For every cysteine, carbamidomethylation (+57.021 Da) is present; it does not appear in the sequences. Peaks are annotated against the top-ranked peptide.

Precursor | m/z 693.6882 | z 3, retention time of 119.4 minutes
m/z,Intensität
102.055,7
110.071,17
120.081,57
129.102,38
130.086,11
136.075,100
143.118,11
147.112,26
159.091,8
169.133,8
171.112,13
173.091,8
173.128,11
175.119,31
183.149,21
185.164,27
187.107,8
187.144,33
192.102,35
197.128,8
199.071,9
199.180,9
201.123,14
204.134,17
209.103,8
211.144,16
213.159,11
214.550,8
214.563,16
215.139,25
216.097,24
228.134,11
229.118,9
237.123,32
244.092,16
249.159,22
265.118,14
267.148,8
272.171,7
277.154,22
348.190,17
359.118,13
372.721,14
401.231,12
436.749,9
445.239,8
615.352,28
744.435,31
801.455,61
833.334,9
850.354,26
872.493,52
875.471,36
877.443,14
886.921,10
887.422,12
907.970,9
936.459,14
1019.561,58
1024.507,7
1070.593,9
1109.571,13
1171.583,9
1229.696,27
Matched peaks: y1 at 175.12, y7 at 744.44, y7 2+ at 372.72, y8 at 801.46, y8 2+ at 401.23, y9 at 872.49, y9 2+ at 436.75, y10 at 1019.56, y12 at 1229.70, y12 2+ at 615.35, y17 2+ at 907.97, b2 at 265.12, b7 at 850.35, b7-NH3 at 833.33, a2 at 237.12, SL-CO internal at 173.13, PL-CO internal at 183.15, SL internal at 201.12, PL internal at 211.14, TN internal at 216.10, LN internal at 228.13, DL internal at 229.12, NE internal at 244.09, NED internal at 359.12, immonium E at 102.06, immonium F at 120.08, immonium Y at 136.08
Hits:
  YTNEDLNPLFAGPGSSLKR (high, 90%)
Modified residues: none
Formula: C92H143N25O30
Calculated mass: 2078.0433 Da
Bonds covered: 7 of 18
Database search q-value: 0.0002
Residues the ladder does not order: Y1-T2, N3-N7, P8-L9, P13-K18

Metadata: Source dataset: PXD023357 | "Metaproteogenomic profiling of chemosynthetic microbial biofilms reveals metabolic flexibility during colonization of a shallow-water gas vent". Sample details: organism: microbial mat metagenome (Epsilon- and Gammaproteobacteria); material: filamentous microbial biofilm; setting: shallow-water marine gas vent, about 3 m depth; extract: total protein, Laemmli buffer and urea, in-gel trypsin digest; method: label-free nanoLC-MS/MS, C18, Q Exactive HF, data-dependent acquisition. Cleavage enzyme: trypsin.